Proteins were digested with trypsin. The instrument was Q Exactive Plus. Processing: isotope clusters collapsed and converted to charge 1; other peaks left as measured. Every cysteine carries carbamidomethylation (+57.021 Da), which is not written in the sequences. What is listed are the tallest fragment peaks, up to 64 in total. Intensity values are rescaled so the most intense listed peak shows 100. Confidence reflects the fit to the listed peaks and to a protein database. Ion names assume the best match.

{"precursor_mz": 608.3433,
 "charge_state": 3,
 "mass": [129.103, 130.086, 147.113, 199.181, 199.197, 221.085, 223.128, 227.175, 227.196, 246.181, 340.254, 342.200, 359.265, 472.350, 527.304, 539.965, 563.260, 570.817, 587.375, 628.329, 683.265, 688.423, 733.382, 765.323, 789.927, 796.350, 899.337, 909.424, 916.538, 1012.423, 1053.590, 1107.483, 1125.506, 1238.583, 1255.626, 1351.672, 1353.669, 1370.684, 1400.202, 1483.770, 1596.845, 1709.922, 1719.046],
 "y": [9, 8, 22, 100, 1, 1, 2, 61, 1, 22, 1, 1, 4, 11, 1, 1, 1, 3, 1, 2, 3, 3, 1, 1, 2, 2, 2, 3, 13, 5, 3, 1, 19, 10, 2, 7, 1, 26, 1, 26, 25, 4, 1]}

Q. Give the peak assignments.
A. 129.103 = y1-H2O; 130.086 = y1-NH3; 147.113 = y1; 199.181 = a2; 227.175 = b2; 246.181 = y2; 342.200 = internal IID; 359.265 = y3; 472.350 = y4; 527.304 = y9(2+); 570.817 = y10(2+); 587.375 = y5; 628.329 = y11(2+); 688.423 = y6; 733.382 = y13-H2O(2+); 789.927 = y14-H2O(2+); 916.538 = y8; 1053.590 = y9; 1351.672 = b12; 1370.684 = y12; 1483.770 = y13; 1596.845 = y14; 1709.922 = y15

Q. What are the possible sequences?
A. ILIIDDSHDITDLLVK 99%

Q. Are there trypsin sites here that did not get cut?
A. There are none.